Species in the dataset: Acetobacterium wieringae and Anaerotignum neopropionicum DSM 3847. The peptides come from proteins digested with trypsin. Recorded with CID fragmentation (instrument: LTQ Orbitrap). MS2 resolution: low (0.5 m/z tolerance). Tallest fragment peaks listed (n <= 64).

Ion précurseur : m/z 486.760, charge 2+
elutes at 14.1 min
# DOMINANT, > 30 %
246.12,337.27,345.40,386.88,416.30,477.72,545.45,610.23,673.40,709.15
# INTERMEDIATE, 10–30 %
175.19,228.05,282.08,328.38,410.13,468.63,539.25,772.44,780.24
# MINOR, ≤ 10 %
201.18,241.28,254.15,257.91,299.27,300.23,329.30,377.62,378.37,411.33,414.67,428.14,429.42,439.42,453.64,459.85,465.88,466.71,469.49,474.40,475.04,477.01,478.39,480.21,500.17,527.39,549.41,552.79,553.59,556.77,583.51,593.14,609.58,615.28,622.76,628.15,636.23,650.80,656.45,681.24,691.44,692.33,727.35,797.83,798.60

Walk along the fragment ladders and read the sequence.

The neutral mass is 971.505 Da for the 2+ precursor at m/z 486.760.

y series, read from the C-terminus, beginning at water plus a proton (19.018):
y1 175.19: +156.17 = R
y2 246.12: +70.93 = A
y3 345.40: +99.28 = V
y4 416.30: +70.90 = A
y5 545.45: +129.15 = E
y6 673.40: +127.95 = K/Q
y7 772.44: +99.04 = V
From: last y ion; to: whole peptide (MH+); difference: 200.07 = possibly A + E, or L/I + S, or T + V

Stepping through the b ions from the N-terminus, beginning from a proton (1.007):
b2 201.18: +200.17 = possibly A + E, or L/I + S, or T + V
b4 428.14: +226.96 = possibly A + R, or K/Q + V, or L/I + N
b(n) 727.35: +299.21 = possibly L/I + W
The whole peptide (MH+ - H2O) lies 227.15 above the last b ion, matching possibly A + R, or K/Q + V, or L/I + N

What the steps support is [gap 200.17]V(K/Q)EAVAR; they leave the rest open.

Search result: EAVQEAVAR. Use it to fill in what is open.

200.17: EA, 200.080 by calculation
The peptide's calculated mass is 971.504 Da.

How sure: 0.99
Labelled peaks: 175.19 is y_1; 201.18 is b_2; 228.05 is y_2-H2O; 246.12 is y_2; 282.08 is b_3-H2O; 328.38 is y_6-H2O(2+) or y_3-NH3; 337.27 is y_6(2+); 345.40 is y_3; 386.88 is y_7(2+); 410.13 is b_4-H2O; 416.30 is y_4; 428.14 is b_4; 477.72 is precursor-H2O(2+); 527.39 is y_5-H2O; 539.25 is b_5-H2O; 545.45 is y_5; 610.23 is b_6-H2O; 656.45 is y_6-NH3; 673.40 is y_6; 727.35 is b_7; 772.44 is y_7; 780.24 is b_8-H2O